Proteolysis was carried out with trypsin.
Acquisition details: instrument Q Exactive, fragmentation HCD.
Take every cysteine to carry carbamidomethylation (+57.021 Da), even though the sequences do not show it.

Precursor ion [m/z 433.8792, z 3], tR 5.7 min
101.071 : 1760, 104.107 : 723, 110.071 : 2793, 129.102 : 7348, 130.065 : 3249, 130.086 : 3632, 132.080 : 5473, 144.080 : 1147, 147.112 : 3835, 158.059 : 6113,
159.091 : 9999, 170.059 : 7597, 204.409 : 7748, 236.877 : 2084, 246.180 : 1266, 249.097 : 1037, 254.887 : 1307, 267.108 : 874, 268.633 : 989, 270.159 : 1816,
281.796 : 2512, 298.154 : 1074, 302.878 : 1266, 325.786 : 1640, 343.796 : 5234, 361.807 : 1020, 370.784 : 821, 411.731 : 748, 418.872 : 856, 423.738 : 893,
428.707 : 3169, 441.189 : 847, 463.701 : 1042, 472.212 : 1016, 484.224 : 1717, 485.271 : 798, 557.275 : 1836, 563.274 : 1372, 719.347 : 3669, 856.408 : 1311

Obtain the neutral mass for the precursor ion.
The expression (m/z − 1.00728) × 3 evaluates to 1298.616 Da.

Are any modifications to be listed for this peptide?
No modifications to list.

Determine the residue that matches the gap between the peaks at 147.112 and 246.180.
The observed gap, 99.068, agrees with the residue mass of valine (V), 99.068.

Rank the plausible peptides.
WKEHGCQQVK (0.99)

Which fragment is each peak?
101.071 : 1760 Q immonium, 104.107 : 723 n/a, 110.071 : 2793 H immonium, 129.102 : 7348 y1-H2O, 130.065 : 3249 n/a, 130.086 : 3632 y1-NH3, 132.080 : 5473 n/a, 144.080 : 1147 n/a, 147.112 : 3835 y1, 158.059 : 6113 n/a,
159.091 : 9999 W immonium, 170.059 : 7597 n/a, 204.409 : 7748 n/a, 236.877 : 2084 n/a, 246.180 : 1266 y2, 249.097 : 1037 n/a, 254.887 : 1307 n/a, 267.108 : 874 n/a, 268.633 : 989 n/a, 270.159 : 1816 n/a,
281.796 : 2512 n/a, 298.154 : 1074 b2-NH3, 302.878 : 1266 n/a, 325.786 : 1640 n/a, 343.796 : 5234 n/a, 361.807 : 1020 n/a, 370.784 : 821 n/a, 411.731 : 748 n/a, 418.872 : 856 n/a, 423.738 : 893 n/a,
428.707 : 3169 y7++, 441.189 : 847 n/a, 463.701 : 1042 b7++, 472.212 : 1016 n/a, 484.224 : 1717 y8-H2O++, 485.271 : 798 y4-NH3, 557.275 : 1836 y9++, 563.274 : 1372 b4-H2O, 719.347 : 3669 y6, 856.408 : 1311 y7

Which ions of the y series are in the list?
y1, y2, y6, y7 and y9.

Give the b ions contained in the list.
b7.